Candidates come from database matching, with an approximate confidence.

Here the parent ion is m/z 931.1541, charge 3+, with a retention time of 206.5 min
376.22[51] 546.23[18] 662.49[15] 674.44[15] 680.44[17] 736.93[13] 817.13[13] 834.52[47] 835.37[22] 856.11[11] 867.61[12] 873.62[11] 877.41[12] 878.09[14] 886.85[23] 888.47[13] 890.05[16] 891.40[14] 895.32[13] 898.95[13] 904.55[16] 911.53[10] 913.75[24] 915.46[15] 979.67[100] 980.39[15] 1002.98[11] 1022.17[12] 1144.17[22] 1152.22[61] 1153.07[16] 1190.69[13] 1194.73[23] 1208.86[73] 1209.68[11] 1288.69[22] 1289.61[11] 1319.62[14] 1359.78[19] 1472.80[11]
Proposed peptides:
* (+229.16)-NTDNTLGTEIAIEDQIC(+57.02)QGLK(+229.16) | 0.99
Molecular formula: C112[13C]8H201N29[15N]2O42S; Error: -2.5 ppm; Intensity explained: 62%; Protein match: Non-selective voltage-gated ion channel VDAC2 (Vdac2, P81155); Cleavage: one end was not made by the enzyme; Stretches of unproven order: N1-L6, G7-T8, E9-I10, D14-I16, C17-Q18
Annotation: y1 +K(+229.16) (376.22), y3 +GL (546.23), y5 +C(+57.02)Q (834.52), y8 +DQI (1190.69), y9 +E (1319.62), y13^2 (873.62), b6 (888.47), b10 (1288.69), b11 +A (1359.78), b11^2 (680.44), b12 +I (1472.80), b12^2 (736.93), b16^2 (979.67), b19^2 +C(+57.02)QG (1152.22), b20^2 +L (1208.86), y4 or b4 (674.44), y5 isotope (835.37), b10 isotope (1289.61)

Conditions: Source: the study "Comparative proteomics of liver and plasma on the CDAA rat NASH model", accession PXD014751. This sample is of Rattus norvegicus origin. Conditions of this sample: strain: Han Wistar (RjHan:WI); time: 12 weeks on diet; diet: CDAA and CSAA animals mixed in one TMT plex. Protease for the digest: trypsin. Instrument = Orbitrap Fusion Lumos; fragmentation = CID. Fragment masses are of low resolution, good to about 0.5 m/z.